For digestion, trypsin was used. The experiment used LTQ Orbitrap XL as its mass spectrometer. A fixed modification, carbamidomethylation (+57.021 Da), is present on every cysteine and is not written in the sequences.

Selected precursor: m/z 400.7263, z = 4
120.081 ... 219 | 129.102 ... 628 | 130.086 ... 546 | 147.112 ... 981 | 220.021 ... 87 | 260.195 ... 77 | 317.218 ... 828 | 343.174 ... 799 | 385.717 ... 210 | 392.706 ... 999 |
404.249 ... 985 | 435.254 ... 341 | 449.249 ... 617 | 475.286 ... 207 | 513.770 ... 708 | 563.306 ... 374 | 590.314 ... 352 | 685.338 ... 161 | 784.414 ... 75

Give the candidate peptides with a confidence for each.
VPAHLHELLDASGLK
Confidence: 99%

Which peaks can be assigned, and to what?
- 129.102: y1-H2O
- 130.086: y1-NH3
- 147.112: y1
- 260.195: y2
- 317.218: y3
- 392.706: b7²⁺
- 404.249: y4
- 449.249: b8²⁺
- 475.286: y5
- 563.306: b10²⁺
- 590.314: y6
- 685.338: internal-PAHLHE
- 784.414: b7